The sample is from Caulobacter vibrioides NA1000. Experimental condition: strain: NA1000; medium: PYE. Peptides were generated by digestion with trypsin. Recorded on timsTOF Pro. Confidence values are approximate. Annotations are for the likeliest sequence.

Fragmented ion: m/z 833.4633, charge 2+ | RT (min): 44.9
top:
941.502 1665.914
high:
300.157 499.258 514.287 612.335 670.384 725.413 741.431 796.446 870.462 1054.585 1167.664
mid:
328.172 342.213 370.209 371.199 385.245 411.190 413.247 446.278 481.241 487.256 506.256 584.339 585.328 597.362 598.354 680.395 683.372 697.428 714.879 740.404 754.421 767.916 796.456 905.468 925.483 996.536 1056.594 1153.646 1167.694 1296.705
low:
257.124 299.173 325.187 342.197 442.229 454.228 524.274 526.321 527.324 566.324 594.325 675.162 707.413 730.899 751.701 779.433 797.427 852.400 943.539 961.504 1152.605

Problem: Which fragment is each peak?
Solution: 514.287 is y5; 670.384 is y6; 741.431 is y7; 870.462 is y8; 941.502 is y9; 1054.585 is y10; 1167.664 is y11; 584.339 is y11 2+; 1296.705 is y12; 257.124 is b3; 370.209 is b4; 499.258 is b5; 612.335 is b6; 725.413 is b7; 796.456 is b8; 925.483 is b9; 996.536 is b10; 767.916 is b15 2+; 300.157 is y3-H2O; 481.241 is b5-H2O; 594.325 is b6-H2O; 707.413 is b7-H2O; 779.433 is b8-NH3; 730.899 is b14-NH3 2+; 342.213 is a4; 697.428 is a7; 1665.914 is p; 299.173 is internal QGL

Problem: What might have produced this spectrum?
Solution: AQGLELIAEARPVEGL
Match confidence: high, 99%
Alternatives: n/a